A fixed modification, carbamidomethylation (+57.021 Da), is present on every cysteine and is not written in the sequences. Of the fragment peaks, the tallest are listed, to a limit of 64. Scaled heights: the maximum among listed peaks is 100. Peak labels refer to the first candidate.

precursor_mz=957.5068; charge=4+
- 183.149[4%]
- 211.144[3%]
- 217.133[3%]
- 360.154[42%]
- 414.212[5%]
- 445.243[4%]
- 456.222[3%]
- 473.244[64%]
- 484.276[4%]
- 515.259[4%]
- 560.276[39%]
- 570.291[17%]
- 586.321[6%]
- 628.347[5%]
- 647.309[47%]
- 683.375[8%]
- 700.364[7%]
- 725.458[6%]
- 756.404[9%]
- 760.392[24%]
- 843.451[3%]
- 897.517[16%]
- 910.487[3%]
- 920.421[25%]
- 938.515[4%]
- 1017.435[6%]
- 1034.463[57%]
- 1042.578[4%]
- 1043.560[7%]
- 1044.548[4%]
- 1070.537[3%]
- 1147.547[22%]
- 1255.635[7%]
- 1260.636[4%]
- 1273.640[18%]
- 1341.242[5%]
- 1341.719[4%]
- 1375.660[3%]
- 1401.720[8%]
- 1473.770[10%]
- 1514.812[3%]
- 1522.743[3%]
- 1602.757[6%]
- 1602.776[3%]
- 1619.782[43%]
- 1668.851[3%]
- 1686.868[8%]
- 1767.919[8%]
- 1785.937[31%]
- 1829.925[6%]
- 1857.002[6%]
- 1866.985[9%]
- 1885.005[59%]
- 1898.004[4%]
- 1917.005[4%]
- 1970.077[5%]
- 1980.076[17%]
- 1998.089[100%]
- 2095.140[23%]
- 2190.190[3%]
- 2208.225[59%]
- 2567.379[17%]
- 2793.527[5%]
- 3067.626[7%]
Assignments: 473.24 [y4] | 560.28 [y5] | 647.31 [y6] | 760.39 [y7] | 920.42 [y8] | 1034.46 [y9] | 1147.55 [y10] | 1260.64 [y11] | 1375.66 [y12] | 1522.74 [y13] | 1619.78 [y14] | 1829.93 [y16] | 414.21 [b3] | 515.26 [b4] | 628.35 [b5] | 756.40 [b6] | 1043.56 [b9] | 1273.64 [b11] | 1401.72 [b12] | 1686.87 [b15] | 1785.94 [b16] | 1885.01 [b17] | 1998.09 [b18] | 2095.14 [b19] | 2208.23 [b20] | 2567.38 [b23] | 2793.53 [b25] | 3067.63 [b27] | 456.22 [y4-NH3] | 1017.44 [y9-NH3] | 1602.76 [y14-NH3] | 938.52 [b8-H2O] | 1255.64 [b11-H2O] | 1668.85 [b15-H2O] | 1767.92 [b16-H2O] | 1866.99 [b17-H2O] | 1980.08 [b18-H2O] | 2190.19 [b20-H2O] | 1857.00 [a17] | 183.15 [LP-CO internal] | 211.14 [LP internal] | 360.15 [PFD internal] | 484.28 [PSTVV internal] | 570.29 [PLPFD internal] | 586.32 [PFDLL internal] | 683.38 [PLPFDL internal] | 700.36 [PFDLLN internal]
Candidate peptides:
1) YLHTLQSLSTEKPSTVVLPLPFDLLNCLSSPSNR (confidence 99%)
Formula: C171H276N44O53S | Calculated mass: 3825.9975 Da | Error: +0.2 ppm | Share of listed intensity explained: 91% | Bonds covered: 23 of 33 | Protein match: Podocin (NPHS2, Q9NP85) | Residues: 323-356 | Order taken from the database: Y1-H3, S7-S9, T10-E11, P13-T15, P31-R34

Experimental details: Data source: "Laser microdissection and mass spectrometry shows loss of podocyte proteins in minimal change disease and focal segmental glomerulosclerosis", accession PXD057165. The sample was obtained from Homo sapiens. Experimental condition: material: kidney glomeruli (laser-microdissected, FFPE biopsy); clinical group: control (time zero kidney transplant). The protein sample was treated with trypsin for digestion. Spectrometer: Q Exactive.